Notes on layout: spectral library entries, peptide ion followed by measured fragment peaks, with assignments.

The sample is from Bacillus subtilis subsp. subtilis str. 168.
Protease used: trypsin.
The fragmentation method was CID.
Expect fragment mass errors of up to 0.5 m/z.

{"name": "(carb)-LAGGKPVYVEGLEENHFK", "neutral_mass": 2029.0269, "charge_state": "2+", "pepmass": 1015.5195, "x": [427.2, 545.4, 673.2, 674.5, 772.6, 773.4, 780.9, 812.5, 828.9, 830.6, 841.8, 844.9, 845.6, 847.3, 855.5, 860.0, 860.9, 864.8, 869.0, 869.7, 873.5, 874.8, 901.5, 902.4, 907.1, 911.6, 921.8, 928.9, 934.3, 937.9, 942.8, 951.9, 956.6, 957.5, 972.6, 973.6, 974.6, 977.1, 985.4, 986.2, 994.3, 995.2, 996.3, 998.5, 999.2, 1000.2, 1002.0, 1084.7, 1085.6, 1102.6, 1103.7, 1185.3, 1201.8, 1202.8, 1364.9, 1365.8, 1414.8, 1443.9, 1542.8, 1543.9, 1544.9, 1560.8, 1561.9, 1562.8], "i": [5, 2, 4, 5, 11, 3, 3, 3, 4, 2, 3, 3, 3, 4, 3, 3, 3, 3, 4, 5, 4, 3, 3, 8, 3, 2, 5, 8, 7, 19, 10, 6, 3, 4, 28, 14, 6, 3, 16, 8, 100, 10, 3, 51, 21, 2, 3, 2, 3, 8, 4, 3, 8, 5, 7, 5, 3, 4, 2, 13, 4, 50, 45, 6], "label": ["", "y4", "", "y5", "", "", "", "b8-NH3", "", "", "", "", "", "", "", "", "", "", "", "", "", "", "", "", "", "b9-NH3", "", "b9 or y17-H2O^2+", "", "y17^2+", "b17^2+", "", "y8-NH3", "", "", "", "", "", "", "", "", "", "", "", "", "", "", "y9-H2O", "y9-NH3", "y9", "y9 iso1", "", "y10", "y10 iso1", "y11", "y11 iso1", "", "", "y13-H2O", "y13-NH3", "y13-NH3 iso1", "y13", "y13 iso1", ""]}
Chance of being right: 85%

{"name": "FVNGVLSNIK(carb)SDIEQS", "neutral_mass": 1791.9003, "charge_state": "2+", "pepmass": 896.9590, "x": [475.2, 573.1, 589.6, 660.5, 716.6, 744.6, 767.5, 778.4, 779.5, 780.6, 781.6, 782.5, 804.2, 819.3, 822.8, 824.0, 837.8, 838.8, 843.6, 844.6, 846.9, 847.6, 849.4, 852.5, 853.6, 854.6, 861.7, 866.7, 870.4, 872.6, 873.8, 875.0, 875.7, 876.4, 878.7, 879.6, 880.5, 881.8, 882.7, 884.4, 887.8, 928.8, 944.5, 964.5, 965.5, 971.7, 974.4, 997.9, 998.9, 1015.6, 1047.6, 1049.2, 1097.8, 1113.1, 1114.8, 1115.8, 1142.9, 1145.7, 1163.5, 1202.8, 1210.3, 1276.7, 1430.8, 1559.9], "i": [52, 30, 20, 49, 22, 23, 20, 23, 37, 29, 96, 21, 24, 24, 22, 24, 33, 33, 20, 21, 69, 33, 24, 35, 24, 23, 34, 50, 22, 100, 32, 90, 47, 27, 32, 69, 43, 55, 46, 25, 40, 22, 52, 24, 27, 23, 23, 22, 27, 22, 31, 24, 19, 40, 37, 44, 21, 29, 49, 22, 26, 28, 34, 48], "label": ["", "", "", "", "", "", "", "", "", "", "", "", "", "", "", "", "", "", "", "b15^2+", "", "", "y7", "", "", "", "", "", "", "", "", "", "", "", "", "", "", "", "", "", "p-H2O^2+", "", "b9", "", "", "", "", "", "", "", "", "", "", "", "", "b10", "", "", "y10", "b11", "", "y11", "b13", "b14"]}
Chance of being right: 90%

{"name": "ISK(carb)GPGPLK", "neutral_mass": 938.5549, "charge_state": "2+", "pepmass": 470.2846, "x": [147.1, 173.2, 201.1, 246.2, 333.6, 340.4, 348.9, 354.3, 357.3, 370.3, 372.3, 374.3, 397.4, 398.2, 399.1, 401.9, 406.0, 413.1, 413.9, 426.5, 427.4, 435.0, 439.1, 439.9, 442.3, 443.1, 444.0, 448.0, 448.9, 450.1, 452.1, 452.9, 453.9, 455.1, 455.9, 458.0, 458.8, 461.0, 461.8, 462.4, 464.2, 511.3, 519.3, 550.2, 555.1, 567.5, 568.4, 569.2, 597.5, 610.3, 619.1, 623.5, 631.1, 632.2, 641.0, 696.5, 713.4, 722.5, 735.6, 739.6, 776.5, 793.6, 809.6, 826.6], "i": [9, 6, 4, 4, 7, 3, 9, 4, 6, 11, 4, 8, 4, 4, 5, 3, 4, 4, 11, 6, 5, 4, 6, 8, 10, 3, 5, 20, 95, 43, 21, 21, 7, 11, 33, 14, 6, 100, 24, 6, 7, 10, 4, 4, 5, 6, 26, 5, 5, 7, 65, 6, 5, 10, 5, 4, 5, 6, 4, 14, 4, 4, 4, 9], "label": ["y1", "a2", "b2", "", "", "", "", "b3-H2O", "y3", "y7^2+", "b3", "", "", "", "", "", "", "", "y8^2+", "", "", "", "", "", "", "", "", "", "", "", "", "", "", "", "", "", "", "p-H2O^2+", "", "", "", "y5", "", "", "", "", "y6", "y6 iso1", "", "", "", "", "", "", "", "", "", "y7-NH3", "", "y7", "b8-NH3", "b8", "", "y8"]}
Chance of being right: 85%
Could also be: (carb)-ISKGPGPLK (confidence 5%)